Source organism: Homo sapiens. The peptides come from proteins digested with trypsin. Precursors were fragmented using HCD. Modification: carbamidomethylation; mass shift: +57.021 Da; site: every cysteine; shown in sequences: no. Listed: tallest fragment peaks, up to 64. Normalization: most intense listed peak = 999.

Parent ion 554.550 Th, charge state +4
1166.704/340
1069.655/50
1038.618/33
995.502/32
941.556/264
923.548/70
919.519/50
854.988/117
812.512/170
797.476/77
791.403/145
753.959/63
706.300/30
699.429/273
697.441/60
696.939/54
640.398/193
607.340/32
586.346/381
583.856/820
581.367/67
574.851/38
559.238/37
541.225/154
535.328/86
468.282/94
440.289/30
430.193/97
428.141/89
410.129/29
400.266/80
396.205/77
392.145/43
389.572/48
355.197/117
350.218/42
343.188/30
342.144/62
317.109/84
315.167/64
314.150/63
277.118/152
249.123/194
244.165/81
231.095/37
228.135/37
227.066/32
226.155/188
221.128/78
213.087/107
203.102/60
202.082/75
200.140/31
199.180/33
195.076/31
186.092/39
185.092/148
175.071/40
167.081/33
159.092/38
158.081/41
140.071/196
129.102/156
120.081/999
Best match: ETFEDSNLIPKEILWRPK - 99%
Modified residues: none; Calculated monoisotopic mass: 2214.1685 Da; Protein match: Asparagine synthetase [glutamine-hydrolyzing] (ASNS, P08243); Measured neutral mass: 2214.171 Da
Peak assignments: 120.081 = immonium F | 583.856 = y9^2 | 586.346 = y4 | 1166.704 = y9 | 699.429 = y5 | 941.556 = y7 | 249.123 = internal TF | 640.398 = y10^2 | 226.155 = y2-H2O | 812.512 = y6 | 129.102 = y1-H2O | 277.118 = internal FE | 355.197 = internal PKE | 854.988 = y14^2 | 213.087 = b2-H2O | 430.193 = internal DSNL | 468.282 = internal IPKE | 535.328 = y8^2 | 317.109 = internal DSN | 244.165 = y2 | 400.266 = y3 | 221.128 = internal TF-CO | 797.476 = y13^2 | 202.082 = internal SN | 923.548 = y7-H2O | 581.367 = internal PKEIL | 315.167 = internal SNL | 753.959 = y12^2 | 203.102 = a2 | 697.441 = y11^2 iso1 | 696.939 = y11^2 | 1069.655 = y8 | 919.519 = y15^2 | 389.572 = y9^3 | 392.145 = internal FED | 350.218 = y5^2 | 574.851 = y9-H2O^2 | 159.092 = immonium W | 228.135 = internal NL | 231.095 = b2 | 200.140 = internal NL-CO | 343.188 = internal WR